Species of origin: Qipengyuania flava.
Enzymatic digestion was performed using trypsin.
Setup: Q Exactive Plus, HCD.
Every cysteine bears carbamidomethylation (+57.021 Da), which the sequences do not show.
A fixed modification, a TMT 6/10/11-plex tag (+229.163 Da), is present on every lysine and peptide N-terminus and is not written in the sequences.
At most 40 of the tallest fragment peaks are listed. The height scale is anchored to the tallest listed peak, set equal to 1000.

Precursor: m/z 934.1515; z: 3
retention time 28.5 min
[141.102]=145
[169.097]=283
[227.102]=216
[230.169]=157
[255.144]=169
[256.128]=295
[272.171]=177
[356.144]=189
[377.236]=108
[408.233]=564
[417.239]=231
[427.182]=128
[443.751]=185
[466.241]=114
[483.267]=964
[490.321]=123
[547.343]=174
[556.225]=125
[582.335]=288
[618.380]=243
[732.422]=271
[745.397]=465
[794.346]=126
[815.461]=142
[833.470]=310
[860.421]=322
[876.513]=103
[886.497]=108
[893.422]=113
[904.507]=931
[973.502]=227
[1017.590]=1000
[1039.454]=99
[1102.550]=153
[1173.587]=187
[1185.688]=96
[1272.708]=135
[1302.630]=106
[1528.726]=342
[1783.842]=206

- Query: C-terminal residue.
  R = arginine.

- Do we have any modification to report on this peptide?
  No reportable modification.

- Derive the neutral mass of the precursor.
  Mass (neutral) 2799.433 Da, computed as (m/z − 1.00728) × 3.

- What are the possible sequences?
  FLGANTALPASPEEAELDYVPNPR [very high, 99%]

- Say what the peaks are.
  b8 1017.590
y4 483.267
b7 904.507
y6 745.397
y13 1528.726
y7 860.421
b6 833.470
internal PAS 256.128
y5 582.335
internal PA 169.097
b5 732.422
b4 618.380
y8 973.502
internal PE 227.102
y16 1783.842
internal PEE 356.144
y10 1173.587
y2 272.171
b3 547.343
y2-NH3 255.144
intact tag 230.169
y9 1102.550
internal PA-CO 141.102
b6-H2O 815.461
b11 1272.708
internal PEEA 427.182
internal PEEAE 556.225
b2 490.321
y4-NH3 466.241
b1 377.236
b7-H2O 886.497
y11 1302.630
a7 876.513
b10 1185.688

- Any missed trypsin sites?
  Missed sites: 0.

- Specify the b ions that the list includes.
  b1, b2, b3, b4, b5, b6, b7, b8, b10 and b11.

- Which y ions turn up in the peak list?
  y2, y4, y5, y6, y7, y8, y9, y10, y11, y13 and y16.